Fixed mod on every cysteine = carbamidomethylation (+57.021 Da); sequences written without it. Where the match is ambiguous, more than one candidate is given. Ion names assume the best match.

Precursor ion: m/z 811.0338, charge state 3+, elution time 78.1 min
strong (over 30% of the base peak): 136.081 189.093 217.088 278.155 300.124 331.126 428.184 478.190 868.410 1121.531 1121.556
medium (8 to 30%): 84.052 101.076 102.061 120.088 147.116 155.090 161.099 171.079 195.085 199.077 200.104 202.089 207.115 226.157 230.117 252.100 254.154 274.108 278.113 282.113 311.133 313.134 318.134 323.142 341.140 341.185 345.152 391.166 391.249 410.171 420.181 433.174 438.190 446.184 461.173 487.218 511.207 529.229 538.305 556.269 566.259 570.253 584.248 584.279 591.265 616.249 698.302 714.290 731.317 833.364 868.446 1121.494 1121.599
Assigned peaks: y1 (147.12); a2 (161.10); b2-H2O (171.08); b2 (189.09); int(GAT) (230.12); int(PGV) (254.15); int(SEG) (274.11); y2 (278.16); b3-H2O (300.12); b3 (318.13); int(SNE) (331.13); int(PGVS) (341.19); int(NEF) (391.17); y3 (391.25); b5-H2O (428.18); b5 (446.18); int(SNEF) (478.19); b6-H2O (529.23); y4 (538.31); int(PGVSNE) (584.28); b7-H2O (616.25); y7 (868.41); y10 (1121.56)
Call: TSEGATSEAQAYNPGVSNEFLMK
Confidence in the match: 90%
Modifications: none
Monoisotopic mass: 2430.1009 Da
Precursor mass error: -8.8 ppm
Matched intensity: 41%
Bonds covered: 9 of 22
Taxon: Helicobacter pylori
Observed mass: 2430.080 Da
Order not shown by the fragments: T1-S2, G4-A5, T6-N13, P14-V16, S17-E19

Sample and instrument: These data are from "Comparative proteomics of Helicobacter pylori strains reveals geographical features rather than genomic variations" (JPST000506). The enzyme used for digestion was trypsin.